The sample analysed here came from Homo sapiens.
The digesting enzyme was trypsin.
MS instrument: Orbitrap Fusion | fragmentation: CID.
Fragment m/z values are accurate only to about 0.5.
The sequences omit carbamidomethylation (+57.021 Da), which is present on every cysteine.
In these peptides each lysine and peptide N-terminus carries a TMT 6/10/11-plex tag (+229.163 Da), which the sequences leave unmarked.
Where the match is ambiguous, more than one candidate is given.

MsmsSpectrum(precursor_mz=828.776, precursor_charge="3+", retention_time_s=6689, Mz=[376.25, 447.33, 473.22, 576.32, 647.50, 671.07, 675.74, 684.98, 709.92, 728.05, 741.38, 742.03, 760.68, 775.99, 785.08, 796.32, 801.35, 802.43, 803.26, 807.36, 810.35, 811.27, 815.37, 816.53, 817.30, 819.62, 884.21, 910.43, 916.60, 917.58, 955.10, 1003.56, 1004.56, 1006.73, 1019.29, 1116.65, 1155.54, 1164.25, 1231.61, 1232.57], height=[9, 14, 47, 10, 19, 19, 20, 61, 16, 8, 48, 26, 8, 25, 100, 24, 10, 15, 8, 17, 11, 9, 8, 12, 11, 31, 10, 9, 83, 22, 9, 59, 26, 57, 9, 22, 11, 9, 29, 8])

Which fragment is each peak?
- 376.25: y1 +K
- 447.33: y2 +A
- 576.32: y3 +E
- 647.50: y4 +A
- 819.62: y6 +TA
- 916.60: y7 +P
- 1003.56: y8 +S
- 1116.65: y9 +L
- 1006.73: y17++
- 709.92: y18+++ +D
- 473.22: b2 +QD
- 1231.61: b9
- 684.98: b10++ +H
- 741.38: b11++ +L
- 785.08: b12++ +S
- 884.21: b14++ +PT
- 955.10: b16++ +AA
- 802.43: y6-NH3
- 775.99: b12-H2O++
- 910.43: b15-H2O++
- 803.26: y6-NH3 M+1
- 917.58: y7 M+1
- 1004.56: y8 M+1
- 1232.57: b9 M+1

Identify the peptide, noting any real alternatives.
QDPFQESGLHLSPTAAEAK (99%)

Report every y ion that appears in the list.
y1, y2, y3, y4, y6, y7, y8, y9, y17 and y18.

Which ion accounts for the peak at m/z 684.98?
The signal at m/z 684.98 corresponds to b10++, namely the first 10 residues (QDPFQESGLH), charge 2+.